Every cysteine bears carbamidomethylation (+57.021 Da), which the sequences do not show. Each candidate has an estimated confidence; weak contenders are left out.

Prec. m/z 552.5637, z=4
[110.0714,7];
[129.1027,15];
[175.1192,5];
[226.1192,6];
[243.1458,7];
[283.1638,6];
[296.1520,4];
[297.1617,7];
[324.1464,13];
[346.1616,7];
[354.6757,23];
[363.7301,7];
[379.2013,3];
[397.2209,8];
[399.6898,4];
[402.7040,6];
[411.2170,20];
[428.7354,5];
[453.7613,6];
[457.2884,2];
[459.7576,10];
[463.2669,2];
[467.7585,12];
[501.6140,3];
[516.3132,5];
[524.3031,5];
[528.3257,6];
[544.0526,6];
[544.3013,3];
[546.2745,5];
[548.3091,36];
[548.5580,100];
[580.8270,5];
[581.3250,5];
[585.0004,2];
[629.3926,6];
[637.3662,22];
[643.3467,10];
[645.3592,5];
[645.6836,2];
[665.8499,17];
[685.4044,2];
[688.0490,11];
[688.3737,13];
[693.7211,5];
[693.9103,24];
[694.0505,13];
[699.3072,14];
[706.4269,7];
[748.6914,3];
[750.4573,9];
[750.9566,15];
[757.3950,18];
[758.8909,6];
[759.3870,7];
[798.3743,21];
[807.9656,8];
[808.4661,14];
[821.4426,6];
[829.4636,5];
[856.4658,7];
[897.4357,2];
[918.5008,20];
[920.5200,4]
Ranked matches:
#1 KQQAHDLLINKPDGTFLLR, probability 99%
PTMs: none | Elemental formula: C99H163N29O28 | Theoretical neutral mass: 2206.2222 Da | Mass error: +1.6 ppm | Precursor neutral mass: 2206.226 Da
Ions assigned: 110.0714 is immonium H, 175.1192 is y1+, 297.1617 is b5++, 346.1616 is b6-NH3++, 354.6757 is b6++, 402.7040 is b7-NH3++, 411.2170 is b7++, 459.7576 is y8++, 467.7585 is b8++, 524.3031 is b9++, 548.3091 is parent-NH3++++, 580.8270 is y10++, 581.3250 is b10++, 637.3662 is y11++, 685.4044 is y12-NH3++, 693.7211 is y18+++, 693.9103 is y12++, 706.4269 is y6+, 750.4573 is y13++, 750.9566 is y13++ iso1, 807.9656 is y14++, 808.4661 is y14++ iso1, 918.5008 is y8+

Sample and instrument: The sample comes from Homo sapiens. For these spectra the fragmentation method was HCD.